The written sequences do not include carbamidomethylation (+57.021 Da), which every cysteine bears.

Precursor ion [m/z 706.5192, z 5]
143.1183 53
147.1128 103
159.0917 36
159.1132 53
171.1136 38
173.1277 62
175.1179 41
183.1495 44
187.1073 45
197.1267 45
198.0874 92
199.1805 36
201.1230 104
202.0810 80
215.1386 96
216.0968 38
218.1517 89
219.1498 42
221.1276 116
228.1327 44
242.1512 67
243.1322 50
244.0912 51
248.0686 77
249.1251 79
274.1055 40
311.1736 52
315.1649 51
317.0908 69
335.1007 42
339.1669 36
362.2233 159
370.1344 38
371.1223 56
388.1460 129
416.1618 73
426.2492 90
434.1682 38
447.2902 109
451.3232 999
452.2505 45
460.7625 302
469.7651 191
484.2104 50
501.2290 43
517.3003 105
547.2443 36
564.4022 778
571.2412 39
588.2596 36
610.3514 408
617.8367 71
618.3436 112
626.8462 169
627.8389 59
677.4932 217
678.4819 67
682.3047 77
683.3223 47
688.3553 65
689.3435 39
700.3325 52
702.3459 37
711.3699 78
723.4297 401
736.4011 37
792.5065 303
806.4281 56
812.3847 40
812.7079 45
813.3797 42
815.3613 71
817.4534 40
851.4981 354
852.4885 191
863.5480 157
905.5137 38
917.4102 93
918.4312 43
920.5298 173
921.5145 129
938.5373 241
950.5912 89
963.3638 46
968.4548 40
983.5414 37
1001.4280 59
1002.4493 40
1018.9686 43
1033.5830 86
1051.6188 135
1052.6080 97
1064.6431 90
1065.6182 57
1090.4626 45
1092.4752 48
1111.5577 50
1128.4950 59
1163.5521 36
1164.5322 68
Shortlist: {"SCSVIEDDGLQAAFTTAHELGHVFNM[+15.9949]PHDDAK": "probable"}
Modifications: oxidation on M26; Bond coverage: 12 of 31; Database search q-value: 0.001; Protein: A disintegrin and metalloproteinase with thrombospondin motifs 1 (ADAMTS1, Q9UHI8); Organism: Homo sapiens; Stretches of unproven order: S1-C2, E6-G9, L10-T16, E19-V23, F24-M26, P27-D30
Peak labels:
ion	m/z
y1	147.1128
y2-NH3	201.1230
y2	218.1517
b2	248.0686
y3-H2O	315.1649
b3-H2O	317.0908
b3	335.1007
b4-H2O	416.1618
b4	434.1682
b5	547.2443
y15^3+	588.2596
y6	682.3047
y14^2+	813.3797
y16^2+	917.4102
b9	963.3638
y9	1090.4626

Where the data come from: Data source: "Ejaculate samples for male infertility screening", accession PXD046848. The material is from Homo sapiens. The sample: material: whole ejaculate; clinical group: healthy normozoospermic fertile. Protease used: trypsin. The mass spectrometer used for acquisition was Q Exactive HF.